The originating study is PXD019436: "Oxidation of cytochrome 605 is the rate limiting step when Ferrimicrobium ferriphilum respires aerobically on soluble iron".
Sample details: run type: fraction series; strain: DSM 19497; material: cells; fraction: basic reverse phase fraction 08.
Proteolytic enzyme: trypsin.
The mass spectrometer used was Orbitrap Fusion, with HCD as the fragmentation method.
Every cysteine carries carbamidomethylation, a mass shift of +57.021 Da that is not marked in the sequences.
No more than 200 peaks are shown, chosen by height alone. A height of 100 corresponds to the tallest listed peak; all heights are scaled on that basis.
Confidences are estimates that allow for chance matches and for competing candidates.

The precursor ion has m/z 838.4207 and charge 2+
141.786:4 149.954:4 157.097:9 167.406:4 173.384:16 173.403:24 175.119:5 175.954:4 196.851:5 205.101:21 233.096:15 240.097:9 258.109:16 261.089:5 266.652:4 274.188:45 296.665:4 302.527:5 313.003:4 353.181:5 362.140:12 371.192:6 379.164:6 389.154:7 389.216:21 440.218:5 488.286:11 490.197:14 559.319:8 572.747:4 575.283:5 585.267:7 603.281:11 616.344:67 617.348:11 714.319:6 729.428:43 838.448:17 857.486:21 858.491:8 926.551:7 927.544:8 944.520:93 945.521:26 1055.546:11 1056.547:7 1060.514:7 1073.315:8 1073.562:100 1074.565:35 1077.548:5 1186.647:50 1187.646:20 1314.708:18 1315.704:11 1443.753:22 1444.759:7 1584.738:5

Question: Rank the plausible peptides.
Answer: TMEQLESQLGAVDVR (very high, 99%)

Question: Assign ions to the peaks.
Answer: y1 = 175.12 | y2 = 274.19 | y3 = 389.22 | y4 = 488.29 | y5 = 559.32 | y6 = 616.34 | y7 = 729.43 | y8 = 857.49 | y9 = 944.52 | y10 = 1073.56 | y11 = 1186.65 | y12 = 1314.71 | y13 = 1443.75 | b2 = 233.10 | b3 = 362.14 | b4 = 490.20 | b5 = 603.28 | b9 = 1060.51 | y10-H2O = 1055.55 | b5-H2O = 585.27 | b6-H2O = 714.32 | a2 = 205.10 | a5 = 575.28 | internal-EQ-H2O = 240.10 | internal-EQ = 258.11 | internal-ME = 261.09 | internal-EQL-H2O = 353.18 | internal-EQL = 371.19 | y6 13C = 617.35 | y8 13C = 858.49 | y9 13C = 945.52 | y10-H2O 13C = 1056.55 | y10 13C = 1074.57 | y11 13C = 1187.65 | y12 13C = 1315.70 | y13 13C = 1444.76

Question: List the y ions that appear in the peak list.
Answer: y1, y2, y3, y4, y5, y6, y7, y8, y9, y10, y11, y12 and y13.

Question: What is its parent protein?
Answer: General stress protein 69 (yhdN2, A0A0D8FV13), residues 294 to 308.